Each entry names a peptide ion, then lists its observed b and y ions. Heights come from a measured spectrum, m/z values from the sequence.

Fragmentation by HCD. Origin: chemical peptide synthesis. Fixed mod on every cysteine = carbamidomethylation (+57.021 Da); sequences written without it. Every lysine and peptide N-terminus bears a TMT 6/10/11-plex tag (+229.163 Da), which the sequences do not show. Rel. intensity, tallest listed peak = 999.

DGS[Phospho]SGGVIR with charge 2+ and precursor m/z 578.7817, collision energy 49
mz: 175.119 ab: 999 label: y1+
mz: 288.203 ab: 100 label: y2+
mz: 345.197 ab: 390 label: b1+
mz: 387.271 ab: 30 label: y3+
mz: 402.219 ab: 100 label: b2+
mz: 444.293 ab: 40 label: y4+
mz: 501.314 ab: 80 label: y5+
mz: 588.346 ab: 90 label: y6+
mz: 770.292 ab: 30 label: b6+

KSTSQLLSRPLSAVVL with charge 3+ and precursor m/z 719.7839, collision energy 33
mz: 132.102 ab: 170 label: y1+
mz: 231.170 ab: 490 label: y2+
mz: 294.218 ab: 75 label: b1++
mz: 337.734 ab: 57 label: b2++
mz: 388.258 ab: 94 label: b3++
mz: 431.774 ab: 94 label: b4++
mz: 495.803 ab: 283 label: b5++
mz: 552.345 ab: 301 label: b6++
mz: 587.428 ab: 57 label: b1+
mz: 608.887 ab: 207 label: b7++
mz: 652.403 ab: 75 label: b8++
mz: 698.445 ab: 38 label: y7+
mz: 730.453 ab: 113 label: b9++
mz: 835.522 ab: 38 label: b11++
mz: 879.038 ab: 94 label: b12++
mz: 914.556 ab: 697 label: b13++
mz: 941.578 ab: 75 label: y9+
mz: 964.091 ab: 999 label: b14++
mz: 990.598 ab: 38 label: b5+
mz: 1013.625 ab: 151 label: b15++
mz: 1054.662 ab: 75 label: y10+
mz: 1167.746 ab: 38 label: y11+

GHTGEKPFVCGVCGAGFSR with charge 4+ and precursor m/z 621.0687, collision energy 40
mz: 175.119 ab: 430 label: y1+
mz: 212.629 ab: 50 label: b2++
mz: 262.151 ab: 120 label: y2+
mz: 263.153 ab: 110 label: b3++
mz: 287.192 ab: 120 label: b1+
mz: 291.664 ab: 130 label: b4++
mz: 356.185 ab: 220 label: b5++
mz: 356.878 ab: 529 label: b6+++
mz: 377.669 ab: 30 label: y7++
mz: 389.229 ab: 200 label: b7+++
mz: 409.219 ab: 110 label: y3+
mz: 424.251 ab: 290 label: b2+
mz: 438.252 ab: 210 label: b8+++
mz: 466.241 ab: 300 label: y4+
mz: 525.298 ab: 90 label: b3+
mz: 534.814 ab: 999 label: b6++
mz: 537.278 ab: 190 label: y5+
mz: 582.320 ab: 40 label: b4+
mz: 583.340 ab: 120 label: b7++
mz: 594.299 ab: 649 label: y6+
mz: 656.874 ab: 500 label: b8++
mz: 706.409 ab: 250 label: b9++
mz: 711.362 ab: 180 label: b5+
mz: 754.330 ab: 939 label: y7+
mz: 786.424 ab: 190 label: b10++
mz: 814.935 ab: 240 label: b11++
mz: 864.469 ab: 50 label: b12++
mz: 910.420 ab: 240 label: y9+
mz: 1070.451 ab: 120 label: y10+

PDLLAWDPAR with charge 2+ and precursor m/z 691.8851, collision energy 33
mz: 175.119 ab: 130 label: y1+
mz: 343.209 ab: 999 label: y3+
mz: 442.250 ab: 150 label: b2+
mz: 555.334 ab: 50 label: b3+
mz: 668.418 ab: 70 label: b4+
mz: 715.352 ab: 10 label: y6+
mz: 739.455 ab: 70 label: b5+
mz: 925.534 ab: 20 label: b6+
mz: 941.520 ab: 40 label: y8+
mz: 1040.561 ab: 270 label: b7+

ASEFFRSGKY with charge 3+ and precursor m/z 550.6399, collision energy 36
mz: 182.081 ab: 69 label: y1+
mz: 301.207 ab: 166 label: b1+
mz: 342.200 ab: 14 label: y4++
mz: 388.239 ab: 139 label: b2+
mz: 420.250 ab: 42 label: y5++
mz: 484.264 ab: 278 label: b6++
mz: 493.785 ab: 69 label: y6++
mz: 517.282 ab: 999 label: b3+
mz: 527.780 ab: 28 label: b7++
mz: 539.339 ab: 139 label: y2+
mz: 556.290 ab: 28 label: b8++
mz: 567.319 ab: 583 label: y7++
mz: 596.361 ab: 458 label: y3+
mz: 631.840 ab: 55 label: y8++
mz: 664.350 ab: 930 label: b4+
mz: 675.356 ab: 305 label: y9++
mz: 683.393 ab: 999 label: y4+
mz: 811.419 ab: 208 label: b5+
mz: 1111.573 ab: 42 label: b8+

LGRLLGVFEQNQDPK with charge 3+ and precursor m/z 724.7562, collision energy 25
mz: 473.328 ab: 619 label: y2+
mz: 588.355 ab: 48 label: y3+
mz: 607.877 ab: 95 label: b9++
mz: 671.906 ab: 95 label: b10++
mz: 728.927 ab: 95 label: b11++
mz: 792.957 ab: 95 label: b12++
mz: 850.470 ab: 999 label: b13++